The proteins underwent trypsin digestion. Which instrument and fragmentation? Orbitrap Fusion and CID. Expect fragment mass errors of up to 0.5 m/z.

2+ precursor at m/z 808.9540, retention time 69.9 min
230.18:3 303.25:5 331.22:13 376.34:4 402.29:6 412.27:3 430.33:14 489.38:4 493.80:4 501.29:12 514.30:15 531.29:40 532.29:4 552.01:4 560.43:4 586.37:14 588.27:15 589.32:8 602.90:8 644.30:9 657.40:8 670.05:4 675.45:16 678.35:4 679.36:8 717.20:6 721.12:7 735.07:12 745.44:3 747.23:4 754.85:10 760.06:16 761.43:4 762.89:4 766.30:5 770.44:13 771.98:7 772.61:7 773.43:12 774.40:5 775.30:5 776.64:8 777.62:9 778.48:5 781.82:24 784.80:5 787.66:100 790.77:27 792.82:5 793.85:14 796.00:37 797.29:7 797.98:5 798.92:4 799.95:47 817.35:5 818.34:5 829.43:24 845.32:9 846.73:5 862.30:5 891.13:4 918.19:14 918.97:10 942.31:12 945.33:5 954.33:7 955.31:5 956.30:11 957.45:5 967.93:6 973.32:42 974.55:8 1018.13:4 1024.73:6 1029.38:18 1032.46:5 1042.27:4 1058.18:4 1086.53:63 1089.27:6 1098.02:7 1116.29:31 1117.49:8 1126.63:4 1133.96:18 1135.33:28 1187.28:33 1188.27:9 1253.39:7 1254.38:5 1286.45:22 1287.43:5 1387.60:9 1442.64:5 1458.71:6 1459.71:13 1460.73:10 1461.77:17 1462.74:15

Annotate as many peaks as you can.
mz,ion
531.29,y4
644.30,y5
829.43,y7
942.31,y8
1029.38,y9
1116.29,y10
1187.28,y11
1286.45,y12
331.22,b1
430.33,b2
501.29,b3
588.27,b4
675.45,b5
845.32,b7
973.32,b8
1086.53,b9
1442.64,b12
412.27,b2-18
657.40,b5-18
770.44,b6-18
956.30,b8-17
402.29,a2
817.35,a7
799.95,precursor-18^2
532.29,y4 13C
957.45,b8-17 13C
1188.27,y11 13C
1287.43,y12 13C

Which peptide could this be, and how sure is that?
(tmt)-TVASSLGQIPMQR
Certainty: 0.99

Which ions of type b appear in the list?
b1, b2, b3, b4, b5, b7, b8, b9 and b12.

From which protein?
Zinc finger protein 346 (ZNF346, Q9UL40), residues 270 to 282.